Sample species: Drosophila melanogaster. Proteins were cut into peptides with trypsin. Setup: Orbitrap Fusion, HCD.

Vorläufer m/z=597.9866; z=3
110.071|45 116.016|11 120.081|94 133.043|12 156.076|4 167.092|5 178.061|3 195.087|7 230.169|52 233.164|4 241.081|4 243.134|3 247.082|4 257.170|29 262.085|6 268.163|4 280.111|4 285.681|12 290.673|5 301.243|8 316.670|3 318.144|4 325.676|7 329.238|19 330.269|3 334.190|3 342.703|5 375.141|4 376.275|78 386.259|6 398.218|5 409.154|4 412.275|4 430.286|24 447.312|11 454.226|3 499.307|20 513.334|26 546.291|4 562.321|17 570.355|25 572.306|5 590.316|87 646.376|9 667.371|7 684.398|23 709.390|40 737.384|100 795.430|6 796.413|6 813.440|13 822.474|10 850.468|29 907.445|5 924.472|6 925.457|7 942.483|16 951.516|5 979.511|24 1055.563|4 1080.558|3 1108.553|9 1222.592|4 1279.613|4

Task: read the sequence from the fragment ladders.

The precursor ion at m/z 597.9866 carries charge 3+, so its neutral mass is 1790.938 Da.

y ladder as read from the C-terminus, with water plus a proton (19.018) as the base:
y1 376.275: +357.257 = K(+229.16)
y2 513.334: +137.059 = H
y3 570.355: +57.021 = G
y4 684.398: +114.043 = N
y5 813.440: +129.042 = E
y6 942.483: +129.043 = E
y7 1055.563: +113.080 = L/I
From the end of the y ladder to the whole peptide (MH+): 736.38 = a gap, not read here

b series, read from the N-terminus, starting from a proton (1.007):
b1 329.238: +328.231 = V with the terminal +229.16
b2 430.286: +101.048 = T
b3 590.316: +160.030 = C(+57.02)
b4 737.384: +147.068 = F
b5 850.468: +113.084 = L/I
b6 979.511: +129.043 = E
b7 1108.553: +129.042 = E
b8 1222.592: +114.039 = N
b9 1279.613: +57.021 = G
How far from the last b ion to MH+ minus water? 494.32 = maybe H + K(+229.16); order not shown

The spectrum is assigned to (tmt)-VTC(cam)FIEENGHK(tmt), calculated mass 1790.939 Da. These steps cannot tell L from I.

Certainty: 99%
Assigned peaks:
y1+ 376.275
y2+ 513.334
y2++ 257.170
y3+ 570.355
y3++ 285.681
y4+ 684.398
y4++ 342.703
y5+ 813.440
y6+ 942.483
y7+ 1055.563
b1+ 329.238
b2+ 430.286
b3+ 590.316
b4+ 737.384
b5+ 850.468
b6+ 979.511
b7+ 1108.553
b8+ 1222.592
b9+ 1279.613
y4-NH3+ 667.371
y4-NH3++ 334.190
y5-H2O+ 795.430
y5-NH3+ 796.413
y5-H2O++ 398.218
y6-H2O+ 924.472
y6-NH3+ 925.457
b2-H2O+ 412.275
b3-H2O+ 572.306
a1+ 301.243
a3+ 562.321
a4+ 709.390
a5+ 822.474
a6+ 951.516
a7+ 1080.558
GH-CO internal 167.092
GH internal 195.087
IE internal 243.134
TC(cam) internal 262.085
TC(cam)F internal 409.154
Imm-H 110.071
Imm-F 120.081
Imm-C(cam) 133.043
tag ion 230.169